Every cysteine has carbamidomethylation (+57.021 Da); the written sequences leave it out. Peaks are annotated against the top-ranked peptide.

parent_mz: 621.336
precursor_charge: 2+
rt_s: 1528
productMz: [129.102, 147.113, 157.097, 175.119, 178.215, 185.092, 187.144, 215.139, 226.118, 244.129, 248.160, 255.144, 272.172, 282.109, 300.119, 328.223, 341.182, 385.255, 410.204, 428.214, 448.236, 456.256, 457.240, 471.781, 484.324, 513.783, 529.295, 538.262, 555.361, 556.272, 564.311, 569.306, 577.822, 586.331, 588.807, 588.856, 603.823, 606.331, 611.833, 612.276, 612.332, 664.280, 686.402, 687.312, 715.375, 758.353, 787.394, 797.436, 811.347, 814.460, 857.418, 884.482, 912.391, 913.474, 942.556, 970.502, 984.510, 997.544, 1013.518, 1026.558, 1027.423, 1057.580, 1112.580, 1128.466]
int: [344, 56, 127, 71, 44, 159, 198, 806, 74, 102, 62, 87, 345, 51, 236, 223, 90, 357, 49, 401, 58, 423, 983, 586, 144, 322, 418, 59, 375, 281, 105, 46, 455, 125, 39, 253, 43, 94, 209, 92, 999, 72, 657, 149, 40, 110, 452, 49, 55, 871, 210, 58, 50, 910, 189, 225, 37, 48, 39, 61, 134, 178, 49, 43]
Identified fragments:
m/z 612.332: precursor-H2O++
m/z 814.460: y7+
m/z 686.402: y6+
m/z 471.781: y8++
m/z 577.822: y10++
m/z 529.295: y9++
m/z 428.214: b4+
m/z 555.361: y5+
m/z 385.255: y3+
m/z 272.172: y2+
m/z 556.272: b5+
m/z 300.119: b3+
m/z 970.502: b9+
m/z 857.418: b8+
m/z 942.556: y8+
m/z 1057.580: y9+
m/z 185.092: b2+
m/z 687.312: b6+
m/z 484.324: y4+
m/z 157.097: a2+
m/z 758.353: b7+
m/z 244.129: DK internal
m/z 341.182: PDK internal
m/z 255.144: y2-NH3+
m/z 175.119: y1+
m/z 538.262: b5-H2O+
m/z 282.109: b3-H2O+
m/z 410.204: b4-H2O+
m/z 797.436: y7-NH3+
m/z 569.306: y10-NH3++
Top hit: SPDKQMAVLPR - almost certain, 99%
Mods: none | Elemental formula: C53H92N16O16S | Intensity explained: 55% | Backbone bonds with an ion: 10 of 10 | Order taken from the database: none

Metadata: Fragmentation type: HCD. The peptides are synthetic standards.